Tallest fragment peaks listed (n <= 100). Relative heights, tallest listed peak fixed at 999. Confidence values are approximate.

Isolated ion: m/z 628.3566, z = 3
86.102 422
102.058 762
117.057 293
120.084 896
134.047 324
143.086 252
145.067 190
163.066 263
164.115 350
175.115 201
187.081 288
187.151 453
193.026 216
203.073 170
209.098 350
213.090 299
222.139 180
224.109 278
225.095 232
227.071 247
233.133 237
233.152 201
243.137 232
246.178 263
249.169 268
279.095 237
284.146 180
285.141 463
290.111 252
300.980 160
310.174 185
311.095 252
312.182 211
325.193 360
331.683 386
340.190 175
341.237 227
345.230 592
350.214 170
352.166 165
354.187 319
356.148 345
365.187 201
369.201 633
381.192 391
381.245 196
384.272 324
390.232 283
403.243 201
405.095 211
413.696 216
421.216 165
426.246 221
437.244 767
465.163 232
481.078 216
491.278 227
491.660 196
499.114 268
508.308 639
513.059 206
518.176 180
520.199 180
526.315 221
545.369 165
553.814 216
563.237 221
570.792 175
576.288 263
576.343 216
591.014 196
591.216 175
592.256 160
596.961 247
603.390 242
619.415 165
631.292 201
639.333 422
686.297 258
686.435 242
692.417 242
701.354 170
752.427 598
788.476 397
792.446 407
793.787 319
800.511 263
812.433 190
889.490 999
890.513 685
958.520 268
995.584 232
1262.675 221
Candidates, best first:
1. IPEEGLLLEPGNLYLGR	probable
Elemental formula: C86H139N21O26
Error: +14.8 ppm
Intensity explained: 19%
Bonds covered: 9 of 16
Order not fixed by the main ion series: I1-E3, E4-L6, L8-E9, G11-N12, L15-G16
Explained peaks:
175.115,y1
345.230,y3
508.308,y4
792.446,y7
889.490,y8
340.190,b3
639.333,b6
752.427,b7
1262.675,b12
491.278,y4-NH3
102.058,imm E

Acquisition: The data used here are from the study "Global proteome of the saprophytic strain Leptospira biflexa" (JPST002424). The sample was digested using trypsin. Instrument used: Q Exactive.